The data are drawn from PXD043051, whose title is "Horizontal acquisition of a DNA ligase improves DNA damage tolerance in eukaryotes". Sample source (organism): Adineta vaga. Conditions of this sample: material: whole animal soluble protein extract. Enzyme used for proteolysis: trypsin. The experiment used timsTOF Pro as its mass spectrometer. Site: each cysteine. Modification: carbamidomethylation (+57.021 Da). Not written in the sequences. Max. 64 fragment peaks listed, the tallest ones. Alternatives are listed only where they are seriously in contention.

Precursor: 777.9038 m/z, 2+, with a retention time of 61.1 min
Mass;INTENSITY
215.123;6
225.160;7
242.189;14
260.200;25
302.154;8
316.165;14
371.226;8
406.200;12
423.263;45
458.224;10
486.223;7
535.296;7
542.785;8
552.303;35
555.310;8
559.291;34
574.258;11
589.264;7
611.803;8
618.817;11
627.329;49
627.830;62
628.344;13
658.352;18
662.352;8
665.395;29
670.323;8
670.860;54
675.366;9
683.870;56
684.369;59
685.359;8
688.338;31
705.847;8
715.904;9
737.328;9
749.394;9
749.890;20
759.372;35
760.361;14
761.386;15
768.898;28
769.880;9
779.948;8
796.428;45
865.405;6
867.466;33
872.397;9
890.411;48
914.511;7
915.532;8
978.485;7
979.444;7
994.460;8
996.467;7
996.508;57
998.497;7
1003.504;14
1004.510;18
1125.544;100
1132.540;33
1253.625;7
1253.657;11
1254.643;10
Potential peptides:
- GMLKEEAMLEYLK 0.99
Mods: none
Formula: C69H115N15O21S2
Error: +6.2 ppm
Matched intensity: 73%
Bond coverage: 11 of 12
Precursor neutral mass: 1553.793 Da
Fragment matches:
y2-H2O 242.189
y2 260.200
b3 302.154
internal-LEY 406.200
y3 423.263
internal-KEEA 458.224
y4 552.303
b5 559.291
y10-NH3++ 618.817
y10++ 627.329
y10++ iso1 627.830
y5 665.395
b6-H2O 670.323
y11-NH3++ 675.366
y11++ 683.870
y11++ iso1 684.369
b6 688.338
y12++ 749.394
b7 759.372
precursor-H2O++ 768.898
y6 796.428
y7 867.466
b8-H2O 872.397
b8 890.411
y8-H2O 978.485
y8 996.508
b9 1003.504
b9 iso1 1004.510
y9 1125.544
b10 1132.540
y10 1253.657